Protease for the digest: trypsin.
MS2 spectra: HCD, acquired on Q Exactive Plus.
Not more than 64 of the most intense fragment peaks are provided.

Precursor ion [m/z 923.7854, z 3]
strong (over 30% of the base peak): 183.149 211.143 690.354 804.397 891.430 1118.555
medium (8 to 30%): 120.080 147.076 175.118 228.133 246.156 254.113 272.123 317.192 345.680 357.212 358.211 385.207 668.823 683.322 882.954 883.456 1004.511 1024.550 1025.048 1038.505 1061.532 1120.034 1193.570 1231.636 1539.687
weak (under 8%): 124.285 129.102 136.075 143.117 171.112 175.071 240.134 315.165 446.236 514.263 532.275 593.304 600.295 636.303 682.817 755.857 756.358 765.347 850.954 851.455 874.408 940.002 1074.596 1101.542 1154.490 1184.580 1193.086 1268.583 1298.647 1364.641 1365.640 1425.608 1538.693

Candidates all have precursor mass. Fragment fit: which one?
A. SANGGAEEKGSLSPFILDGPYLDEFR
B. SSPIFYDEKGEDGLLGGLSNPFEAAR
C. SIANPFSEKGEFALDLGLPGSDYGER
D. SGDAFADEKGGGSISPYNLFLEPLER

(B)
Tally of matched b and y ions: 1 for A, 19 for B, 1 for C and 1 for D.

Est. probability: 0.99
Interpreted peaks: 175.118: y1+; 246.156: y2+; 317.192: y3+; 446.236: y4+; 593.304: y5+; 690.354: y6+; 345.680: y6++; 804.397: y7+; 891.430: y8+; 1004.511: y9+; 1061.532: y10+; 1118.555: y11+; 1231.636: y12+; 175.071: b2+; 272.123: b3+; 385.207: b4+; 532.275: b5+; 1425.608: b13+; 1538.693: b14+; 874.408: y8-NH3+; 254.113: b3-H2O+; 514.263: b5-H2O+; 147.076: a2+; 357.212: a4+; 143.117: internal-GL-CO; 171.112: internal-GL; 183.149: internal-PI-CO; 211.143: internal-PI; 228.133: internal-LGG; 315.165: internal-EKG; 358.211: internal-PIF; 636.303: internal-PIFYD; 765.347: internal-PIFYDE; 120.080: immonium F; 136.075: immonium Y; 1539.687: b14+ isotope